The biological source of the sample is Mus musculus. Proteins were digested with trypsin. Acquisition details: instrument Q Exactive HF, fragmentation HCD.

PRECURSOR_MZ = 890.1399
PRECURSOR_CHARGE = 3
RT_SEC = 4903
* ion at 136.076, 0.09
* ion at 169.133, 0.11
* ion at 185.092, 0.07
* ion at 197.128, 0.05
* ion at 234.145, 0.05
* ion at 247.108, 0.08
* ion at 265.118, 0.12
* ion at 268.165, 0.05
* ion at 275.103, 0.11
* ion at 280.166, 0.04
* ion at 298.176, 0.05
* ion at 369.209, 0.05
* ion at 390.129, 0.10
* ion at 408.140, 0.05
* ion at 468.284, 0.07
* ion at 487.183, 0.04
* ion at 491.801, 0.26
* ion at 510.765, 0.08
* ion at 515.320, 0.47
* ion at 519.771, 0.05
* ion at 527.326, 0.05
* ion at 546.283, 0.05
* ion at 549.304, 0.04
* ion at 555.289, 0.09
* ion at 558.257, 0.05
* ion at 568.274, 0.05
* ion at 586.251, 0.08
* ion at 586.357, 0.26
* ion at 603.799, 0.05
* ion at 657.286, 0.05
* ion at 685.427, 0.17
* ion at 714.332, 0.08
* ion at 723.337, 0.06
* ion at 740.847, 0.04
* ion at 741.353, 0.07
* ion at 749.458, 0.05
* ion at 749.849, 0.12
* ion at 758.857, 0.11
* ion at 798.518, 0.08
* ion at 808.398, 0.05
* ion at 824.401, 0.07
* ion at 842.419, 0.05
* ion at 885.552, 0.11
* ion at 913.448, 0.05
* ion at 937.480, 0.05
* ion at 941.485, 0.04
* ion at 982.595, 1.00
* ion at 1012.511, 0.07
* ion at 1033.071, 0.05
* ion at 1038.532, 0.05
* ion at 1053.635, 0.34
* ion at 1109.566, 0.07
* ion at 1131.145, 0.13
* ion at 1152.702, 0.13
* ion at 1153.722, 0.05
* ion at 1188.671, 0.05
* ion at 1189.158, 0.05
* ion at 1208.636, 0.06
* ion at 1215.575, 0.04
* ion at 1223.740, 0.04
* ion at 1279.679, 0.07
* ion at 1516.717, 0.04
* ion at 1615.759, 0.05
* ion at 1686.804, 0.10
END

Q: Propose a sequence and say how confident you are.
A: EYDPVAARQGQETAVAPSLVAPALSK (0.99)

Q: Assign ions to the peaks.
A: y2+ 234.15, y5+ 515.32, y6+ 586.36, y7+ 685.43, y8+ 798.52, y9+ 885.55, y10+ 982.60, y10++ 491.80, y11+ 1053.64, y11++ 527.33, y12+ 1152.70, y13+ 1223.74, y21++ 1033.07, y23++ 1131.15, y24++ 1188.67, b3+ 408.14, b11+ 1215.58, b13++ 723.34, b14+ 1516.72, b14++ 758.86, b15+ 1615.76, b15++ 808.40, b16+ 1686.80, b2-H2O+ 275.10, b3-H2O+ 390.13, b4-H2O+ 487.18, b5-H2O+ 586.25, b6-H2O+ 657.29, b13-H2O++ 714.33, b14-H2O++ 749.85, a2+ 265.12, internal PV-CO 169.13, internal PS 185.09, internal PV 197.13, internal PVA 268.17, internal PSL-H2O 280.17, internal PSL 298.18, internal PSLVA 468.28, Imm-Y 136.08

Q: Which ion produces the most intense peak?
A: Ion y10+ is the peak at m/z 982.595: the last 10 residues (PSLVAPALSK), charge 1+.

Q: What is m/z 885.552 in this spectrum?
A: m/z 885.552 corresponds to y9+, i.e. the last 9 residues (SLVAPALSK), charge 1+.